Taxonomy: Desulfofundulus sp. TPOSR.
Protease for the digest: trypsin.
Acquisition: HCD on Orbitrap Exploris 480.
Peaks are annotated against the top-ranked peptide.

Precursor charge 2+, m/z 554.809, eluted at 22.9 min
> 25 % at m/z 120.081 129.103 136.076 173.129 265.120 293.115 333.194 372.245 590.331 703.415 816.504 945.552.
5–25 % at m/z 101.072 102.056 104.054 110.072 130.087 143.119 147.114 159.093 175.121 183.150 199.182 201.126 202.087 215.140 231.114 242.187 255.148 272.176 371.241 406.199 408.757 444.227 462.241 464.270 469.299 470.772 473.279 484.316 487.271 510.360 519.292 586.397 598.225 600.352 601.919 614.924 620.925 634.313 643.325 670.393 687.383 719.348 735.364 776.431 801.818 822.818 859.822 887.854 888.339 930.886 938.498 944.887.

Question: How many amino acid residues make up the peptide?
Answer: Peptide length = 8 residues.

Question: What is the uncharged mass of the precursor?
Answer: Subtract 1.00728 from the m/z and multiply the result by 2: 1107.603 Da.

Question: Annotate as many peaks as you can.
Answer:
147.11	y1 +K
333.19	y2 +W
462.24	y3 +E
590.33	y4 +K
703.42	y5 +I
816.50	y6 +I
408.76	y6 2+
945.55	y7 +E
473.28	y7 2+
293.12	b2 +YE
406.20	b3 +I
519.29	b4 +I
776.43	b6 +KE
129.10	y1-H2O
130.09	y1-NH3
444.23	y3-H2O
464.27	y7-H2O 2+
265.12	a2
242.19	internal-IK
484.32	internal-EIIK
102.06	immonium E
136.08	immonium Y
159.09	immonium W

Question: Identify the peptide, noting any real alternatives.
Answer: YEIIKEWK (very high, 99%)

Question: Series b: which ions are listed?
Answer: b2, b3, b4 and b6.

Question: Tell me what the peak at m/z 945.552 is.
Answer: m/z 945.552, ion y7, the last 7 residues (EIIKEWK), charge 1+.